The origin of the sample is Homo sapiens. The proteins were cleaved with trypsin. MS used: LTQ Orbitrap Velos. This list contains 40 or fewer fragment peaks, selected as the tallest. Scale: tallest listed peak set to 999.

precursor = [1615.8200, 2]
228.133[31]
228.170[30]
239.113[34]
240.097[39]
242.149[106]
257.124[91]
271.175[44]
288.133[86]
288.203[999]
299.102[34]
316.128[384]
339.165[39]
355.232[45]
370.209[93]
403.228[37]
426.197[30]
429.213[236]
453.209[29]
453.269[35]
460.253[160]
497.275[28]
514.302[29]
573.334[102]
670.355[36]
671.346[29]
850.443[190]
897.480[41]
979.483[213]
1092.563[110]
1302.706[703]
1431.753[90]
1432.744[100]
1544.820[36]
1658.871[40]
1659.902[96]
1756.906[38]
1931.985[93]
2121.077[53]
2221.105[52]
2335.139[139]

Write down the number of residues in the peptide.
28 amino acid residues.

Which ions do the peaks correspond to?
288.203 = y2, 403.228 = y3, 460.253 = y4, 573.334 = y5, 850.443 = y7, 979.483 = y8, 1092.563 = y9, 1302.706 = y11, 1431.753 = y12, 1544.820 = y13, 1658.871 = y14, 316.128 = b2, 429.213 = b3, 670.355 = b5, 897.480 = b7, 271.175 = y2-NH3, 2121.077 = b19-H2O, 288.133 = a2, 228.133 = int(QV), 242.149 = int(LQ), 257.124 = int(QQ), 355.232 = int(LLQ), 370.209 = int(LQQ), 453.269 = int(LEPL), 1432.744 = y12 M+1

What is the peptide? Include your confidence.
WELLQQVNTSTGTNNLEPLLENYIGDLR
Posterior probability: 0.99

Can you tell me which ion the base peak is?
The peak at m/z 288.203 comes from y2, that is, the last 2 residues (LR), charge 1+.